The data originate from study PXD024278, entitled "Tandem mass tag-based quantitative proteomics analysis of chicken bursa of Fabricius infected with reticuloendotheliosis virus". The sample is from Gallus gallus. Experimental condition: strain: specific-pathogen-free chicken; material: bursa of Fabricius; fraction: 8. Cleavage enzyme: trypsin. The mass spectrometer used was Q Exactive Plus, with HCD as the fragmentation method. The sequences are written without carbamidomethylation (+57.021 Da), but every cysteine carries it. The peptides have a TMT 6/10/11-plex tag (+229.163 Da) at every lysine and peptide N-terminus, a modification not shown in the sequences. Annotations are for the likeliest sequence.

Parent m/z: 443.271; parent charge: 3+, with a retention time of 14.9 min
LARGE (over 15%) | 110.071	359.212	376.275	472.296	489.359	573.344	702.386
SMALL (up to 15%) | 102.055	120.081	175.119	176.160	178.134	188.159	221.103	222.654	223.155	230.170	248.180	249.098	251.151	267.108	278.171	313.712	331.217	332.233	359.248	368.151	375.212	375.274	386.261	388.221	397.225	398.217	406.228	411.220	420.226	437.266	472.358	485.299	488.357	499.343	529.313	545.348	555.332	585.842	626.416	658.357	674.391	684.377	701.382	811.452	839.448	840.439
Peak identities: 376.275 y1, 489.359 y2, 626.416 y3, 313.712 y3²⁺, 485.299 y6²⁺, 359.212 b1, 472.296 b2, 573.344 b3, 702.386 b4, 839.448 b5, 420.226 b5²⁺, 359.248 y1-NH3, 555.332 b3-H2O, 684.377 b4-H2O, 411.220 b5-H2O²⁺, 331.217 a1, 545.348 a3, 674.391 a4, 811.452 a5, 437.266 prec-H2O³⁺, 223.155 HL-CO internal, 249.098 EH-H2O internal, 251.151 HL internal, 267.108 EH internal, 102.055 immonium E, 110.071 immonium H, 230.170 tag ion
Best candidate: EITEHLK
ID confidence: moderate
Also possible: EITEHIK (very low)
Leucine and isoleucine cannot be told apart here.